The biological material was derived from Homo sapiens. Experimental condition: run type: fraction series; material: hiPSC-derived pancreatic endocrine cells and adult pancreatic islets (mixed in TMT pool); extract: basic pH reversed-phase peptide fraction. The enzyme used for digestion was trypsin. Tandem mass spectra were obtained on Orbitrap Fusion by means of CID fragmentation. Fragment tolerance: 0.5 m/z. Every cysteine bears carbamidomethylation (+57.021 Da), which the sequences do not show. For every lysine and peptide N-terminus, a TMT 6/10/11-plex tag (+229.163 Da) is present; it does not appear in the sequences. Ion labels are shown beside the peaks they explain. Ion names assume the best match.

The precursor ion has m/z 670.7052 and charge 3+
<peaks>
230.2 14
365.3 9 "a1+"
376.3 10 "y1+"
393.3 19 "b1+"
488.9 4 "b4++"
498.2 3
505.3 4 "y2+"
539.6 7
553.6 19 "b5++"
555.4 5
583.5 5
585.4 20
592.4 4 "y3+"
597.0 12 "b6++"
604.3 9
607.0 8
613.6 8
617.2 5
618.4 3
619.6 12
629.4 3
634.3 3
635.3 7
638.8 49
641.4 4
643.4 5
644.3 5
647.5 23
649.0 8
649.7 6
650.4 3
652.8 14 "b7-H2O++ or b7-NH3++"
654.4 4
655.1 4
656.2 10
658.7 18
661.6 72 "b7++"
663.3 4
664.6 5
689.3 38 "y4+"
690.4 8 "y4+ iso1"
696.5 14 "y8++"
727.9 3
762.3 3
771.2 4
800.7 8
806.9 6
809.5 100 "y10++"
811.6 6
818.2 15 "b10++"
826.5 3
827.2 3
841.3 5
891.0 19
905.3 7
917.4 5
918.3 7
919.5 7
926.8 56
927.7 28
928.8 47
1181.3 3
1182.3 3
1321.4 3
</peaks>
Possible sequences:
  YPEKESEPSEK: 0.99
Mods: only the fixed ones; Matched intensity: 41%; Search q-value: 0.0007; Source protein: E3 ubiquitin-protein ligase RBBP6 (RBBP6, Q7Z6E9); Taxon: Homo sapiens; Measured neutral mass: 2009.094 Da